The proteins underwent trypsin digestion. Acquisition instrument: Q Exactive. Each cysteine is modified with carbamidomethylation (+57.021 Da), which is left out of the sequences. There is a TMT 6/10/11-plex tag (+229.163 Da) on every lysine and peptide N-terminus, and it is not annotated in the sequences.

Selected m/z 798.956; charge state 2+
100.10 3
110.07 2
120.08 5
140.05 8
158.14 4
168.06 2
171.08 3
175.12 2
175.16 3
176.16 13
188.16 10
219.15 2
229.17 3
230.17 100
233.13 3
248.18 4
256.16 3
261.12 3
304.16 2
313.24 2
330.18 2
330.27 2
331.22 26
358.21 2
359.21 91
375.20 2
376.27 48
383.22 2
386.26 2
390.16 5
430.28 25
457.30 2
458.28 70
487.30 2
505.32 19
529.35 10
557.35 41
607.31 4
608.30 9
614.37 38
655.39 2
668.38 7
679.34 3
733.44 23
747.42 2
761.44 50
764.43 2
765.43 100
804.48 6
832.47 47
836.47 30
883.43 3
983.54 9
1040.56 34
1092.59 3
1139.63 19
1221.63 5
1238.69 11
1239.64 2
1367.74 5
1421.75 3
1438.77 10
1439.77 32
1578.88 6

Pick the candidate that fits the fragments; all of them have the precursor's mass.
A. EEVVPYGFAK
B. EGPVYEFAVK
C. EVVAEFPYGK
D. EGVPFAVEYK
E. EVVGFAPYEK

E, i.e. EVVGFAPYEK. Matches (b and y ions) = 4 for A, 4 for B, 8 for C, 5 for D and 17 for E.

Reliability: almost certain
Matched peaks: 120.08 imm F, 230.17 intact tag, 233.13 internal PY-CO, 256.16 internal VVG, 261.12 internal PY, 304.16 internal VGF, 331.22 a1, 359.21 b1, 375.20 internal VGFA, 376.27 y1, 390.16 internal PYE, 430.28 a2, 458.28 b2, 487.30 y2-H2O, 505.32 y2, 529.35 a3, 557.35 b3, 614.37 b4, 668.38 y3, 733.44 a5, 747.42 y4-H2O, 761.44 b5, 765.43 y4, 804.48 a6, 832.47 b6, 836.47 y5, 983.54 y6, 1040.56 y7, 1092.59 b8, 1139.63 y8, 1221.63 b9, 1238.69 y9